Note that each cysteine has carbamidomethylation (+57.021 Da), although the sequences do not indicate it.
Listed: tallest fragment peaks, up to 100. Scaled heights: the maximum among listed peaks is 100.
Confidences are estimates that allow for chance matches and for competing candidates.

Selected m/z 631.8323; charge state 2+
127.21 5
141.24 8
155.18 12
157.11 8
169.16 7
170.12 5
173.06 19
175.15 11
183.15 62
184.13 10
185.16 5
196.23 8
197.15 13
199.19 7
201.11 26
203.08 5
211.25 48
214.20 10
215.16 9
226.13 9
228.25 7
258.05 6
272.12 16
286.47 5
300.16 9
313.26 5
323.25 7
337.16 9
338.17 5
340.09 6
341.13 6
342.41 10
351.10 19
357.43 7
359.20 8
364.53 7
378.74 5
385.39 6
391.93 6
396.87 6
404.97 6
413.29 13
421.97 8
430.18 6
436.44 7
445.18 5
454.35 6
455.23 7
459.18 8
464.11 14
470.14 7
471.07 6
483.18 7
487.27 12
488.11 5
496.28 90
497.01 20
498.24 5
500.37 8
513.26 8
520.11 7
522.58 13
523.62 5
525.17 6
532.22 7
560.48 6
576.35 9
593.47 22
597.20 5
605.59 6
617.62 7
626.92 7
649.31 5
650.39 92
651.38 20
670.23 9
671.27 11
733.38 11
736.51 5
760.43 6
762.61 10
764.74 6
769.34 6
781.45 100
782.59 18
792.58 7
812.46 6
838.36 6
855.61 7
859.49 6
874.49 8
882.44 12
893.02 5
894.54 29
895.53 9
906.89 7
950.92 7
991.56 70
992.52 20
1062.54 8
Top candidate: EAAPLMGAYIAR
How sure: 0.50
Not ruled out: EAAPLMGAYLAR (0.50)
Annotated peaks under the best match:
- 157.11: y1-H2O
- 173.06: a2
- 175.15: y1
- 183.15: b2-H2O
- 201.11: b2
- 228.25: y2-H2O
- 272.12: b3
- 351.10: b4-H2O
- 359.20: y3
- 454.35: a5
- 496.28: y9^2
- 576.35: y5-NH3
- 593.47: y5
- 650.39: y6
- 651.38: y6 13C
- 670.23: b7
- 781.45: y7
- 782.59: y7 13C
- 894.54: y8
- 895.53: y8 13C
- 991.56: y9
- 992.52: y9 13C
- 1062.54: y10

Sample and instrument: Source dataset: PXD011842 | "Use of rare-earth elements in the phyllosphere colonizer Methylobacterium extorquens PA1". Species of origin: Methylorubrum extorquens PA1. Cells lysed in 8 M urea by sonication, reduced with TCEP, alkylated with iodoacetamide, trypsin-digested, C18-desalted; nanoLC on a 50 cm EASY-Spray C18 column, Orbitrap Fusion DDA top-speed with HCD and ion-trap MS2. Sample details: strain: PA1; material: bacterial cells. Digestion: trypsin. Which instrument and fragmentation? Orbitrap Fusion and HCD. Low-resolution MS/MS; allow 0.5 m/z on fragment masses.